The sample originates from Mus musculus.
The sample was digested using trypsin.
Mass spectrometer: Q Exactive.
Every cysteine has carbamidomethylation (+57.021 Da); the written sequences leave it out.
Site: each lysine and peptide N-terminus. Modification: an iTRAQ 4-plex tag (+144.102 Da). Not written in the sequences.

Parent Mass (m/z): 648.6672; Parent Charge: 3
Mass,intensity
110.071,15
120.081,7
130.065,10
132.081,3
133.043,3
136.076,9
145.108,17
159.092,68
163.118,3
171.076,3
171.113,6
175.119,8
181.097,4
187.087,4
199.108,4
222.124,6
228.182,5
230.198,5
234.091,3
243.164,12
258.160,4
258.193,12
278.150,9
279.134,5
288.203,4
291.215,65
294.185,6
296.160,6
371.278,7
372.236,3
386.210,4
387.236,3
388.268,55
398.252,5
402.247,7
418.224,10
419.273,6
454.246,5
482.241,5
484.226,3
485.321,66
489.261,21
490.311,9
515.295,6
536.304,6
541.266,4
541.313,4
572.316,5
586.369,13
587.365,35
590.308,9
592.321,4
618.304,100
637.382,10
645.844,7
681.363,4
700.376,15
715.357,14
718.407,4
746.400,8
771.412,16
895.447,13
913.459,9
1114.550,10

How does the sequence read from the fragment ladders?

Precursor m/z = 648.6672, charge = 3+, neutral mass = 1942.980 Da.

With water plus a proton (19.018) as the starting point, the y ladder from the C-terminus reads:
y1 291.215: +272.197 = K(+144.10)
y2 388.268: +97.053 = P
y3 485.321: +97.053 = P
y4 586.369: +101.048 = T
y5 746.400: +160.031 = C(+57.02)
Remaining mass between the last y ion and MH+: 1197.59 = a gap of unknown composition

b series, N-terminal residue first, counted from a proton (1.007):
b1 258.193: +257.186 = L/I with the terminal +144.10
b2 418.224: +160.031 = C(+57.02)
b3 489.261: +71.037 = A
b4 618.304: +129.043 = E
b5 715.357: +97.053 = P
b7 913.459: +198.102 = a gap, perhaps P + T

The complement of y 746.400 lies 285.14 from b 913.459: a gap, perhaps E + R, or V + W

Combined: LCAEP[198.102][285.14]CTPPK. These steps give only the mass of each gap. Read L as L or I.

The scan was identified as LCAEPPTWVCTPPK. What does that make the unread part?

The gap of 198.102 is PT, calculated 198.100.
The gap of 285.14 is WV, calculated 285.148.
Calculated mass 1942.989 Da; observed 1942.980 Da.

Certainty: almost certain, 99%
Fragment ions: 133.04 [immonium C(cam)], 145.11 [tag ion], 159.09 [immonium W], 171.11 [internal PT-28], 181.10 [internal PT-18], 199.11 [internal PT], 230.20 [a(1)], 243.16 [y(3)^2], 258.19 [b(1)], 278.15 [internal PPT-18], 291.22 [y(1)], 296.16 [internal PPT], 388.27 [y(2)], 418.22 [b(2)], 482.24 [internal PPTW], 485.32 [y(3)], 489.26 [b(3)], 586.37 [y(4)], 590.31 [a(4)], 618.30 [b(4)], 715.36 [b(5)], 746.40 [y(5)], 895.45 [b(7)-18], 913.46 [b(7)]